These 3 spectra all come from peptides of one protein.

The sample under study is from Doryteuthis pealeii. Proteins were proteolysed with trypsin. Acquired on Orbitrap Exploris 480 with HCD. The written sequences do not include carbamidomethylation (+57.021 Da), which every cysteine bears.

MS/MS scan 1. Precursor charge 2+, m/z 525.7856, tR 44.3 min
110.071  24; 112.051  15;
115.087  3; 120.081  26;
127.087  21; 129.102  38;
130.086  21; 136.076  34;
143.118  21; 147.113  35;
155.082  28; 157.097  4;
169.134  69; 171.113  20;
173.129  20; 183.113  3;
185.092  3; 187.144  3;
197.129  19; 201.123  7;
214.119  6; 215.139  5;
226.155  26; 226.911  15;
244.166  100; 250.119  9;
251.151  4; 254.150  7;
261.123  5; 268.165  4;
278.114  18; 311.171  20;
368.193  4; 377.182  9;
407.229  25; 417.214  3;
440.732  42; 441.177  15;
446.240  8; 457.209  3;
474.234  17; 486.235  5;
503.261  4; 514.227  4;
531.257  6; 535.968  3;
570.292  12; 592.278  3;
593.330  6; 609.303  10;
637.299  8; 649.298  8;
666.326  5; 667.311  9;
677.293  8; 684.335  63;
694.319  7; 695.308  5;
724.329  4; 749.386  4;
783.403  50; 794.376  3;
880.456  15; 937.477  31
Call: LGPVNYYPK (prob. 99%)
Assigned peaks: 244.166 y2; 169.134 internal PV-CO; 684.335 y5; 783.403 y6; 440.732 y7++; 129.102 y1-H2O; 147.113 y1; 136.076 Y immonium; 937.477 y8; 155.082 internal GP; 226.155 y2-H2O; 407.229 y3; 127.087 internal GP-CO; 130.086 y1-NH3; 143.118 a2; 311.171 internal PVN; 171.113 b2; 197.129 internal PV; 278.114 internal NY; 474.234 internal PVNY; 880.456 y7; 441.177 internal NYY; 570.292 y4; 667.311 y5-NH3; 377.182 internal VNY; 250.119 internal NY-CO; 637.299 internal PVNYY; 254.150 internal GPV; 214.119 internal VN; 261.123 internal YP; 268.165 b3; 368.193 internal GPVN

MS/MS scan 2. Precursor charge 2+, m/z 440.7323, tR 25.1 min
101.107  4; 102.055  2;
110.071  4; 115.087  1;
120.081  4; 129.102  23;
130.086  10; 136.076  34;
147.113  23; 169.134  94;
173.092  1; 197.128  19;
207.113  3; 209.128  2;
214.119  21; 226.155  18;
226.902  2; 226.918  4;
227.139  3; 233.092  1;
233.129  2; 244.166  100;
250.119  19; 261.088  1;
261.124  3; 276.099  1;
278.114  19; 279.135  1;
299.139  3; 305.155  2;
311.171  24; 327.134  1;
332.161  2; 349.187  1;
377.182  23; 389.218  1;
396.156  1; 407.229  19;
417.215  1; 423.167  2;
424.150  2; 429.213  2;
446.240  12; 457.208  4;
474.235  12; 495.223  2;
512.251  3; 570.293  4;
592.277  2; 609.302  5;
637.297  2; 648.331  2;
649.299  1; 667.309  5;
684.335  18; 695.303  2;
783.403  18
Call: PVNYYPK (prob. 99%)
Assigned peaks: 244.166 y2; 169.134 a2; 136.076 Y immonium; 311.171 b3; 377.182 internal VNY; 147.113 y1; 129.102 y1-H2O; 214.119 internal VN; 197.128 b2; 250.119 internal NY-CO; 407.229 y3; 278.114 internal NY; 684.335 y5; 226.155 y2-H2O; 783.403 y6; 474.235 b4; 446.240 a4; 130.086 y1-NH3; 609.302 a5; 667.309 y5-NH3; 570.293 y4; 457.208 b4-NH3; 101.107 K immonium; 299.139 internal YY-CO; 227.139 y2-NH3; 261.124 internal YP; 233.129 internal YP-CO; 637.297 b5; 389.218 y3-H2O; 327.134 internal YY

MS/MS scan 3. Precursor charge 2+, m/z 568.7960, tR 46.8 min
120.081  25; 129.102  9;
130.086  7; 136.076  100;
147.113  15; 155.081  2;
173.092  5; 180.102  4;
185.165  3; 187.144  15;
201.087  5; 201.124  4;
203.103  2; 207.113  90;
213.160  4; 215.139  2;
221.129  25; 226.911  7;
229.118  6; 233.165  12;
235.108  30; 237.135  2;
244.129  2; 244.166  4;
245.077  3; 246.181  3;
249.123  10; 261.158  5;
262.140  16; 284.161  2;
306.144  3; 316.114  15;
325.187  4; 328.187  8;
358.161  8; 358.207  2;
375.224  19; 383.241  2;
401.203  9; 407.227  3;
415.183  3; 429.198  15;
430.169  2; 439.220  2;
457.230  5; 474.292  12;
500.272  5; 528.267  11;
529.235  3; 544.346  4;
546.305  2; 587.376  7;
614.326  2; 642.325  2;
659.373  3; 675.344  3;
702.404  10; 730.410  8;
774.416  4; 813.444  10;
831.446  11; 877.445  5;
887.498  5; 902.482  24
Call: AYAEN(+0.98)IVIDK (prob. 99%)
Assigned peaks: 136.076 Y immonium; 207.113 a2; 235.108 b2; 902.482 y8; 375.224 y3; 262.140 y2; 316.114 internal AEN(+0.98); 147.113 y1; 429.198 internal AEN(+0.98)I; 474.292 y4; 831.446 y7; 702.404 y6; 129.102 y1-H2O; 328.187 internal N(+0.98)IV; 358.161 internal EN(+0.98)I; 130.086 y1-NH3; 587.376 y5; 229.118 internal N(+0.98)I; 201.087 internal AE; 457.230 internal EN(+0.98)IV; 173.092 internal AE-CO; 201.124 internal N(+0.98)I-CO; 213.160 internal IV; 245.077 internal EN(+0.98); 185.165 internal IV-CO; 306.144 b3; 244.129 y2-H2O

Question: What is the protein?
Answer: Na+/K+ ATPase beta subunit (A4LAB0).

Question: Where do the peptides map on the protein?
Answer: LGPVNYYPK (230-238), PVNYYPK (232-238), AYAENIVIDK (278-287).

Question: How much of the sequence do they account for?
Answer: Coverage: 19 of 301 residues, 6%.